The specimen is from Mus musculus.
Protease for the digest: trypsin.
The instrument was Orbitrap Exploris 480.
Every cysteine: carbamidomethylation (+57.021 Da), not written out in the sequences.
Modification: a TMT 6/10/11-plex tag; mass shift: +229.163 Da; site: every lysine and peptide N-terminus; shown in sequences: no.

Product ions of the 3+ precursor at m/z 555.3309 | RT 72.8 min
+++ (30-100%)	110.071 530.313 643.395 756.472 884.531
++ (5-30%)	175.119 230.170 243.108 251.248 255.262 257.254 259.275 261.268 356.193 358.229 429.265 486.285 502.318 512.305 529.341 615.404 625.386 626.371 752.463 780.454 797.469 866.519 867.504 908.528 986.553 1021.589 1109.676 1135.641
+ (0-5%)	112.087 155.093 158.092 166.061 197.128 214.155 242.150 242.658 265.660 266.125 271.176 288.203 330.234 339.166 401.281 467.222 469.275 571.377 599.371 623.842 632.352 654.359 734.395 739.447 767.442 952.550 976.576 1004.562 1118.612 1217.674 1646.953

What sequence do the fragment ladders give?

Precursor record: m/z 555.3309 | charge 3+ | neutral mass 1662.971 Da.

y ions read from the C-terminal end; the starting point is water plus a proton (19.018):
y1 175.119: +156.101 = R
y2 288.203: +113.084 = L/I
y4 529.341: +241.138 = a gap consistent with L/I + Q
y6 756.472: +227.131 = a gap consistent with A + R, or L/I + N, or Q + V
y7 884.531: +128.059 = Q
Last y -> MH+ (whole peptide): 779.45 = a stretch that the mass alone does not identify

Reading from the N-terminal end, the b series starts at a proton (1.007):
b1 358.229: +357.222 = Q with the terminal +229.16
b2 429.265: +71.036 = A
b3 530.313: +101.048 = T
b4 643.395: +113.082 = L/I
b5 780.454: +137.059 = H
b7 1021.589: +241.135 = a gap consistent with L/I + Q
b8 1135.641: +114.052 = N

b 1021.589 plus y 756.472 differs from the neutral mass plus two protons by 113.08 = L/I

Putting the steps together: QATLHQLN(241.138 Da)LR. This is not a full sequence. L is written for L/I.

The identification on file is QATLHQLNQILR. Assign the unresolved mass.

QI accounts for the 241.138 gap (calc. 241.143).
The peptide's calculated mass is 1662.973 Da.

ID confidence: 0.99
Fragment assignments:
175.12 → y1
288.20 → y2
529.34 → y4
756.47 → y6
884.53 → y7
358.23 → b1
429.27 → b2
530.31 → b3
643.40 → b4
780.45 → b5
1021.59 → b7
1135.64 → b8
632.35 → b9^2+
158.09 → y1-17
271.18 → y2-17
739.45 → y6-17
867.50 → y7-17
512.31 → b3-18
625.39 → b4-18
626.37 → b4-17
1118.61 → b8-17
623.84 → b9-17^2+
330.23 → a1
502.32 → a3
615.40 → a4
752.46 → a5
214.16 → internal QL-28
242.15 → internal QL
243.11 → internal NQ
266.13 → internal HQ
356.19 → internal QLN
469.28 → internal LNQI
110.07 → H immonium
112.09 → R-17 immonium
230.17 → whole tag